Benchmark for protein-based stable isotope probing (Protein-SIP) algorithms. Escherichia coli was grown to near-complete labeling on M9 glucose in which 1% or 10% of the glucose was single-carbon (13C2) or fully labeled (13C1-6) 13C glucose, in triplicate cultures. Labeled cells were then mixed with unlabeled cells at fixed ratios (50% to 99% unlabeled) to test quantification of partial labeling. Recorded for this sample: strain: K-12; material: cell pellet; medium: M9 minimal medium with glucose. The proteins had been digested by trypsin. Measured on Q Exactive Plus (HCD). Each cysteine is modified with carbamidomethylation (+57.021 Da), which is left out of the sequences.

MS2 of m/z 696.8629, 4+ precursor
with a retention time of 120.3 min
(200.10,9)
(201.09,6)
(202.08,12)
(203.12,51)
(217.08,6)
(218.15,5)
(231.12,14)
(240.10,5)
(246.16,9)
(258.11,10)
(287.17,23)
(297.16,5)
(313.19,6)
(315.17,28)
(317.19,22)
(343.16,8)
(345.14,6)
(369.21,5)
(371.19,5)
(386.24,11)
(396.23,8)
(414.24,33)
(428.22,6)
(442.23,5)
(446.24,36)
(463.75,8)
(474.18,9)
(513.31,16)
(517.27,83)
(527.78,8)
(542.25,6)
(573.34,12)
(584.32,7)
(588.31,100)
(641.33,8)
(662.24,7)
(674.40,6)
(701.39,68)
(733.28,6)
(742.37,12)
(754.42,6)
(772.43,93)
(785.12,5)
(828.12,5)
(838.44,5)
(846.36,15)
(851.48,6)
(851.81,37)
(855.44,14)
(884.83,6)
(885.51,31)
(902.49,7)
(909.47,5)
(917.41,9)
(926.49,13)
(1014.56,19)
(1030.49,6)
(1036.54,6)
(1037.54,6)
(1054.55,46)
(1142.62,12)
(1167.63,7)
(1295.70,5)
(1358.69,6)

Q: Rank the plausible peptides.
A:
- SGGLVVNDIAQLAGMSEQEIALAAEAAR (near certain)

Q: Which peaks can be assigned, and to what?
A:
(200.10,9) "int(AQ)"
(201.09,6) "int(AE)"
(202.08,12) "b3"
(203.12,51) "unassigned"
(217.08,6) "int(SE)"
(218.15,5) "unassigned"
(231.12,14) "unassigned"
(240.10,5) "int(EQ-H2O)"
(246.16,9) "y2"
(258.11,10) "int(EQ)"
(287.17,23) "a4"
(297.16,5) "b4-H2O"
(313.19,6) "int(VVN)"
(315.17,28) "b4"
(317.19,22) "y3"
(343.16,8) "int(NDI)"
(345.14,6) "int(SEQ)"
(369.21,5) "unassigned"
(371.19,5) "int(QEI)"
(386.24,11) "a5"
(396.23,8) "b5-H2O"
(414.24,33) "b5"
(428.22,6) "y4-H2O"
(442.23,5) "int(VNDI)"
(446.24,36) "y4"
(463.75,8) "unassigned"
(474.18,9) "int(SEQE)"
(513.31,16) "b6"
(517.27,83) "y5"
(527.78,8) "unassigned"
(542.25,6) "unassigned"
(573.34,12) "unassigned"
(584.32,7) "unassigned"
(588.31,100) "y6"
(641.33,8) "unassigned"
(662.24,7) "unassigned"
(674.40,6) "unassigned"
(701.39,68) "y7"
(733.28,6) "unassigned"
(742.37,12) "b8"
(754.42,6) "y8-H2O"
(772.43,93) "y8"
(785.12,5) "unassigned"
(828.12,5) "unassigned"
(838.44,5) "b9-NH3"
(846.36,15) "unassigned"
(851.48,6) "unassigned"
(851.81,37) "unassigned"
(855.44,14) "unassigned"
(884.83,6) "unassigned"
(885.51,31) "y9"
(902.49,7) "unassigned"
(909.47,5) "b10-NH3"
(917.41,9) "unassigned"
(926.49,13) "b10"
(1014.56,19) "y10"
(1030.49,6) "unassigned"
(1036.54,6) "b11-H2O"
(1037.54,6) "b11-H2O iso1"
(1054.55,46) "b11"
(1142.62,12) "y11"
(1167.63,7) "b12"
(1295.70,5) "b14"
(1358.69,6) "y13"

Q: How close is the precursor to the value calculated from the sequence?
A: The deviation from the calculated m/z of 696.8604 is +3.6 ppm.

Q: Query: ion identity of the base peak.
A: It is y6 at m/z 588.31: the last 6 residues (AAEAAR), charge 1+.

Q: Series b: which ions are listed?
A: b3, b4, b5, b6, b8, b10, b11, b12 and b14.

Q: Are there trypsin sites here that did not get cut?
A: The peptide contains none.